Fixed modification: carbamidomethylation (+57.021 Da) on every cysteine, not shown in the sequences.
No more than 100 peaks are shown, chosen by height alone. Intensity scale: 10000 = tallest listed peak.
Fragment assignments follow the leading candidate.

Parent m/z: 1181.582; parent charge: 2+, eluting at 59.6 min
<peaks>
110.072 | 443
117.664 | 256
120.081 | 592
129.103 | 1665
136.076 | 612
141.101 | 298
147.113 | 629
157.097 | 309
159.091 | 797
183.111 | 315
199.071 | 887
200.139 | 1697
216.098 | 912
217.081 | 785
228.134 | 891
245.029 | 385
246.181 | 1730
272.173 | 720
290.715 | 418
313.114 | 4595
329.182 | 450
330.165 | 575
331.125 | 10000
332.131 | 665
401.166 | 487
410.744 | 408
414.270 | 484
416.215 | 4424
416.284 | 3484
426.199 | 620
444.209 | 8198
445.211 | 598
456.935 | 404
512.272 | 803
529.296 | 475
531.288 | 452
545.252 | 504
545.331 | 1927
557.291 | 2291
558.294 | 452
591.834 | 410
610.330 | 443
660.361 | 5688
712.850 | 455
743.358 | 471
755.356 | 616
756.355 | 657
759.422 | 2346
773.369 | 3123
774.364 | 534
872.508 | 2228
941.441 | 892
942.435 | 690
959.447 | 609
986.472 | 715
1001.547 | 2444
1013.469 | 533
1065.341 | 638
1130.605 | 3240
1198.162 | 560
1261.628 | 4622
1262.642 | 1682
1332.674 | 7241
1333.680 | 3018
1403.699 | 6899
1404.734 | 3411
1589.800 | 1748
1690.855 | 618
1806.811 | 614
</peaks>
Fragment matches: 147.113 -> y1, 246.181 -> y2, 416.284 -> y4, 545.331 -> y5, 660.361 -> y6, 759.422 -> y7, 872.508 -> y8, 1001.547 -> y9, 1130.605 -> y10, 1261.628 -> y11, 1332.674 -> y12, 1403.699 -> y13, 1589.800 -> y14, 1690.855 -> y15, 217.081 -> b2, 331.125 -> b3, 444.209 -> b4, 557.291 -> b5, 773.369 -> b7, 959.447 -> b8, 129.103 -> y1-H2O, 199.071 -> b2-H2O, 313.114 -> b3-H2O, 426.199 -> b4-H2O, 755.356 -> b7-H2O, 756.355 -> b7-NH3, 941.441 -> b8-H2O, 1013.469 -> b9-NH3, 416.215 -> a4, 529.296 -> a5, 200.139 -> int(NI-CO), 216.098 -> int(TN), 228.134 -> int(NI), 329.182 -> int(TNI), 330.165 -> int(LDT), 401.166 -> int(VDEG), 159.091 -> immonium W, 332.131 -> b3 13C, 445.211 -> b4 13C, 558.294 -> b5 13C, 1333.680 -> y12 13C
Leading candidate: DTNILDTWAAMEELVDEGLVK
ID confidence: very high
Modifications: none | Molecular formula: C103H164N24O37S | Explained intensity: 84% | Bonds covered: 18 of 20 | From protein: Aldo-keto reductase family 1 member B1 (AKR1B1, P15121)

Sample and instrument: Sample: Homo sapiens. Ion dissociation was performed by HCD.